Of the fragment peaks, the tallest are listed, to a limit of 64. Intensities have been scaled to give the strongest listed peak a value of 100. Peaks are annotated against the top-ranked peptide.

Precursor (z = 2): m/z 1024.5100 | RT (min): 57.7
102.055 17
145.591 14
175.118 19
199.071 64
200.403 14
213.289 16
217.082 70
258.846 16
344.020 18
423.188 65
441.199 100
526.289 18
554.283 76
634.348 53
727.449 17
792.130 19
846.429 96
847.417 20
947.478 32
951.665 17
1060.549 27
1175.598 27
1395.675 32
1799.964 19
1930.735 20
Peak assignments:
441.199	b(4)+
846.429	y(8)+
554.283	b(5)+
217.082	int. SE
423.188	b(4)-H2O+
199.071	int. SE-H2O
634.348	y(6)+
1395.675	y(13)+
947.478	y(9)+
1060.549	y(10)+
1175.598	y(11)+
175.118	y(1)+
526.289	a(5)+
102.055	E immonium
Sequence: (pyro)-QISEIVGYDLTPDSGTTLR
Certainty: secure
Other possibilities: -
PTMs: cyclisation to pyroglutamate on the N-terminus; From protein: Dynein axonemal heavy chain 12 (DNAH12, Q6ZR08); Position in protein: 781-799; Organism: Homo sapiens; Measured neutral mass: 2047.005 Da

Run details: The sample was sourced from Homo sapiens. Conditions of this sample: material: ejaculated spermatozoa. enzyme=trypsin. How were the ions fragmented? By HCD.